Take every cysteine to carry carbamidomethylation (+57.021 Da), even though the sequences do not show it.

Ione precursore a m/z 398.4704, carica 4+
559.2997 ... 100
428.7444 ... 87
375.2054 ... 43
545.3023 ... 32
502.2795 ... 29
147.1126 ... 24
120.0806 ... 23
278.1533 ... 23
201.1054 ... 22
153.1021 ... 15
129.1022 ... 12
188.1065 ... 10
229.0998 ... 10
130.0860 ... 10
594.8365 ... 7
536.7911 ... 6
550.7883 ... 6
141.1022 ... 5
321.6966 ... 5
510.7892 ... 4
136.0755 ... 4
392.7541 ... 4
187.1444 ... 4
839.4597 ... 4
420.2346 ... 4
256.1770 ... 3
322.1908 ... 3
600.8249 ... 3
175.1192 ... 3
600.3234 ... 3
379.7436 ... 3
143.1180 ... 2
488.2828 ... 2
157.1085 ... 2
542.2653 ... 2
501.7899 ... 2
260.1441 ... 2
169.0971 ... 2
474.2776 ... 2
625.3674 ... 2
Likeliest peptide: RVVMRVDFNVPMK (confidence 99%)
Modified residues: none
Precursor error: -0.6 ppm
Order not shown by the fragments: R1-V2, V3-R5, V6-D7
Explained peaks:
559.2997 ... 100 <b_9++>
428.7444 ... 87 <b_7++>
375.2054 ... 43 <y_3+>
545.3023 ... 32 <none>
502.2795 ... 29 <b_8++>
147.1126 ... 24 <y_1+>
120.0806 ... 23 <b_2-NH3++>
278.1533 ... 23 <y_2+>
201.1054 ... 22 <internal PM-CO>
153.1021 ... 15 <none>
129.1022 ... 12 <y_1-H2O+>
188.1065 ... 10 <y_3++>
229.0998 ... 10 <internal PM>
130.0860 ... 10 <y_1-NH3+>
594.8365 ... 7 <none>
536.7911 ... 6 <none>
550.7883 ... 6 <b_9-NH3++>
141.1022 ... 5 <none>
321.6966 ... 5 <b_5++>
510.7892 ... 4 <none>
136.0755 ... 4 <none>
392.7541 ... 4 <none>
187.1444 ... 4 <none>
839.4597 ... 4 <b_7-NH3+>
420.2346 ... 4 <b_7-NH3++>
256.1770 ... 3 <b_2+>
322.1908 ... 3 <none>
600.8249 ... 3 <b_10-NH3++ iso1>
175.1192 ... 3 <none>
600.3234 ... 3 <b_10-NH3++>
379.7436 ... 3 <none>
143.1180 ... 2 <none>
488.2828 ... 2 <none>
157.1085 ... 2 <none>
542.2653 ... 2 <none>
501.7899 ... 2 <none>
260.1441 ... 2 <y_2-H2O+>
169.0971 ... 2 <none>
474.2776 ... 2 <y_4+>
625.3674 ... 2 <none>

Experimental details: Organisms in this study: Homo sapiens and Mus musculus. Sample details: strain: C57BL/6; material: cerebellum; genotype: Sacs knockout; extract: whole tissue lysate (8 M urea); method: Orbitrap Exploris 480. Peptides were produced with trypsin as the protease. Note that fragmentation was by HCD.